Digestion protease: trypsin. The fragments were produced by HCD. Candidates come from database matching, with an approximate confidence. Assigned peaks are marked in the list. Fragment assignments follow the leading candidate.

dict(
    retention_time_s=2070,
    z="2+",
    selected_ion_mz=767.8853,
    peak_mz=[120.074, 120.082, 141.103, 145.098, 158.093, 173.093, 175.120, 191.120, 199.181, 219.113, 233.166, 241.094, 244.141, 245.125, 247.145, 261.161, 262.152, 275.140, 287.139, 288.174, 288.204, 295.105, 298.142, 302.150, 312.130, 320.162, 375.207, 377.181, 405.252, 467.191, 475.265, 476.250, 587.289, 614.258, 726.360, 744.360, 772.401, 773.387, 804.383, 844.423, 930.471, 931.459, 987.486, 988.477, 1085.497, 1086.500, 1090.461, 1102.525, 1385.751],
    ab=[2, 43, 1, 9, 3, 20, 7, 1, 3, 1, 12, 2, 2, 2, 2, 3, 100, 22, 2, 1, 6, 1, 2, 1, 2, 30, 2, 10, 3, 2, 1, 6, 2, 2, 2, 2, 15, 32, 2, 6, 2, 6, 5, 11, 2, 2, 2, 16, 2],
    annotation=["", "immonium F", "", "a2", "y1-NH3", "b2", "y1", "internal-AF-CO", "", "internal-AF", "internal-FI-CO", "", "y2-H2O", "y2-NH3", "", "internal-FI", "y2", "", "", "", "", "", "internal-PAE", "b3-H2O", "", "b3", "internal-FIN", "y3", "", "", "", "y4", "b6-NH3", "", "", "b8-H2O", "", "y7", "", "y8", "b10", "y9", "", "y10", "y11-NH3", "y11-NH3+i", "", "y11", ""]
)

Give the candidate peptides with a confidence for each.
  TAFINGSAPAEVN[+0.9840]SR (99%)

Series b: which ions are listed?
b2, b3 and b10.